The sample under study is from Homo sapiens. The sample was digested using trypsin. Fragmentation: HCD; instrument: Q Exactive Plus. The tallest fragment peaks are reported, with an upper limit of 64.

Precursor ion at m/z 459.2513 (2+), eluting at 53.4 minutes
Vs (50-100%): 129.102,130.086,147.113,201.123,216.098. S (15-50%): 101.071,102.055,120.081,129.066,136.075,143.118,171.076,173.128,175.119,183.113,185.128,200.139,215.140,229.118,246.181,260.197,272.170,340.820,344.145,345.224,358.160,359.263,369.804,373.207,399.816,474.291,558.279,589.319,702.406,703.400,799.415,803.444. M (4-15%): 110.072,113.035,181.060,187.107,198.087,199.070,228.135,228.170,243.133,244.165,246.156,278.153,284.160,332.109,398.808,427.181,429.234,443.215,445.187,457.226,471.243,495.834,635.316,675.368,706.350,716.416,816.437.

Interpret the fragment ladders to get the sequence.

Precursor m/z 459.2513 at 2+ works out to 916.488 Da neutral mass.

y ladder (C-terminus first), start = water + proton (19.018):
y1 147.113: +128.095 = K
y2 246.181: +99.068 = V
y3 359.263: +113.082 = L/I
y4 474.291: +115.028 = D
y5 589.319: +115.028 = D
y6 702.406: +113.087 = L/I
y7 816.437: +114.031 = N
Mass difference, last y ion to MH+: 101.06 = T

Calculated mass 916.487 Da; matched peptide TNLDDLVK. The masses do not tell L from I, so that choice is not read from the ladders.

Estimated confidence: almost certain, 99%
Fragment assignments:
129.102 → y(1)-H2O
130.086 → y(1)-NH3
147.113 → y(1)
198.087 → b(2)-H2O
199.070 → b(2)-NH3
216.098 → b(2)
228.170 → y(2)-H2O
246.181 → y(2)
344.145 → internal-LDD
359.263 → y(3)
427.181 → b(4)-NH3
443.215 → internal-DDLV
457.226 → internal-LDDL
474.291 → y(4)
589.319 → y(5)
702.406 → y(6)
799.415 → y(7)-NH3
816.437 → y(7)